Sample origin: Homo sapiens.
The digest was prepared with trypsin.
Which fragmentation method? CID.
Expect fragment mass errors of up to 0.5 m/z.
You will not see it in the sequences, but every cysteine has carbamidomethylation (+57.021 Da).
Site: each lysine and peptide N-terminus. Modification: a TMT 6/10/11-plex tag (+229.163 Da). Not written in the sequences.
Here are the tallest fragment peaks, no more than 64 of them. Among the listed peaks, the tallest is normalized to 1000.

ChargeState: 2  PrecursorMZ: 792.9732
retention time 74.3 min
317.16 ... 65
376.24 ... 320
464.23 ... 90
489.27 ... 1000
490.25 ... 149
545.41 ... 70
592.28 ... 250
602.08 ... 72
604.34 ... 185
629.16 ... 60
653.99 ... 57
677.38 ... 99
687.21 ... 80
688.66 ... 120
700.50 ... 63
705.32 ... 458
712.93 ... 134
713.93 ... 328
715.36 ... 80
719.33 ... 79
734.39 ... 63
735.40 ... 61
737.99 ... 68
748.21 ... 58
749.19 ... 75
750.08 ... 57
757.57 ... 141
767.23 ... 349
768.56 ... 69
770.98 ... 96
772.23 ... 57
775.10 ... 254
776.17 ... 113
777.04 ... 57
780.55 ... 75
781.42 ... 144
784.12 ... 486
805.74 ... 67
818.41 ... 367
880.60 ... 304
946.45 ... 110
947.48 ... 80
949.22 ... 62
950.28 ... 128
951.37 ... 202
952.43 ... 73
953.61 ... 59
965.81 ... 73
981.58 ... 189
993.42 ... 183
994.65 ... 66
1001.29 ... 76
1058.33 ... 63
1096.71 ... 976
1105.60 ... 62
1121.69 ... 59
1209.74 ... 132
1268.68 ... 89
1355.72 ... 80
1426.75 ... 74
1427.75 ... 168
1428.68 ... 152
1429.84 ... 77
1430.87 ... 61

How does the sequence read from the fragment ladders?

From precursor m/z 792.9732 and charge 2+, the neutral mass comes to 1583.932 Da.

y ions, from the C-terminus, starting at water plus a proton (19.018):
y1 376.24: +357.22 = K(+229.16)
y2 489.27: +113.03 = L/I
y3 604.34: +115.07 = D
y4 767.23: +162.89 = Y
y5 880.60: +113.37 = L/I
y6 993.42: +112.82 = L/I
y7 1121.69: +128.27 = Q
y8 1268.68: +146.99 = F
The gap from the last y ion to the whole peptide (MH+) is 316.26, which corresponds to S with the terminal +229.16

Beginning at a proton (1.007), read the b ions from the N-terminus:
b1 317.16: +316.15 = S with the terminal +229.16
b2 464.23: +147.07 = F
b3 592.28: +128.05 = Q
b4 705.32: +113.04 = L/I
b5 818.41: +113.09 = L/I
b6 981.58: +163.17 = Y
b7 1096.71: +115.13 = D
b8 1209.74: +113.03 = L/I
Subtract the last b ion from the whole peptide (MH+, less water): 357.19 = K(+229.16)

SFQLLYDLK matches; calculated mass 1583.933 Da. Note that the steps do not separate L from I.

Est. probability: 99%
Peak annotations:
m/z 317.16: b1+
m/z 376.24: y1+
m/z 464.23: b2+
m/z 489.27: y2+
m/z 490.25: y2+ isotope
m/z 592.28: b3+
m/z 604.34: y3+
m/z 677.38: a4+
m/z 705.32: b4+
m/z 767.23: y4+
m/z 784.12: p-H2O++
m/z 818.41: b5+
m/z 880.60: y5+
m/z 981.58: b6+
m/z 993.42: y6+
m/z 1096.71: b7+
m/z 1121.69: y7+
m/z 1209.74: b8+
m/z 1268.68: y8+